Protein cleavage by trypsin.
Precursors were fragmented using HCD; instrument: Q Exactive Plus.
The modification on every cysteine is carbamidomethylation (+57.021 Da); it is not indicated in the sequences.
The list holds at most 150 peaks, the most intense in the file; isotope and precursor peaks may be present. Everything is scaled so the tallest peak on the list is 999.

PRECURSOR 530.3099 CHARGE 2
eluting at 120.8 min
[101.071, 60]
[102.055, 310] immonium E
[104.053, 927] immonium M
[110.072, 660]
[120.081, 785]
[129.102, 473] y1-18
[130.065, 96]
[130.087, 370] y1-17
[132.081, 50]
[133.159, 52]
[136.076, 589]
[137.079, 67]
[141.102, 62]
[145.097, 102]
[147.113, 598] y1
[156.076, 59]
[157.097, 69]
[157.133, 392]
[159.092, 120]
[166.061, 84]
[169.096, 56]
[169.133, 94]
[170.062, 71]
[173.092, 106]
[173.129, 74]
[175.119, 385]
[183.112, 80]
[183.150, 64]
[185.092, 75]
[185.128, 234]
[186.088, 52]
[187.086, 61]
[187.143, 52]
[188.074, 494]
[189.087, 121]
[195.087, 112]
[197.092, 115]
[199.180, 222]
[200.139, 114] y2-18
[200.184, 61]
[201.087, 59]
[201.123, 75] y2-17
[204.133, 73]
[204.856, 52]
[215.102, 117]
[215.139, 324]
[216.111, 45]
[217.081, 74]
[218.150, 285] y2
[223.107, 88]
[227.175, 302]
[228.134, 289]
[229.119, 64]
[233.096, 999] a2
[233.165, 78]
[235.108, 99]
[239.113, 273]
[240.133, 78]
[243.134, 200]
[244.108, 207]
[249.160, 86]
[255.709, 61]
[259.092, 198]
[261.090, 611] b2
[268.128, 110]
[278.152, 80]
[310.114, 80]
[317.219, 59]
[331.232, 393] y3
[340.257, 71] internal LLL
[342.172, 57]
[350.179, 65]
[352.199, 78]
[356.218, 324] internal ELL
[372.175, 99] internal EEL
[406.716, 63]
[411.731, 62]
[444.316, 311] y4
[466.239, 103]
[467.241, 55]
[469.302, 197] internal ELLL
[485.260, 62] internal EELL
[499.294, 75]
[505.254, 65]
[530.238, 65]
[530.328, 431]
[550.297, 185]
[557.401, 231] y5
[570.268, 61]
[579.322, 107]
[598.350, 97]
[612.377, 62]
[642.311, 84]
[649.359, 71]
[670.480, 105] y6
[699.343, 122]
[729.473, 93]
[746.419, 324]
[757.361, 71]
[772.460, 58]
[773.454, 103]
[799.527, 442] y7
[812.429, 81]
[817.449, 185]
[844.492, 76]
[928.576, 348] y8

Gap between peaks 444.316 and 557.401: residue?
Gap of 113.085 observed, consistent with residue mass 113.084 for leucine or isoleucine (L/I).

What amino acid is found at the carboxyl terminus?
The residue is lysine (K).

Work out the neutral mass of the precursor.
The expression (m/z − 1.00728) × 2 evaluates to 1058.605 Da.

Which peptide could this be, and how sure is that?
#1 MEELLLLAK, 99%

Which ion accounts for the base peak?
Peak m/z 233.096 -> a2: the first 2 residues (ME), charge 1+, minus CO.

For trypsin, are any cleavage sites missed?
Missed cleavages: none.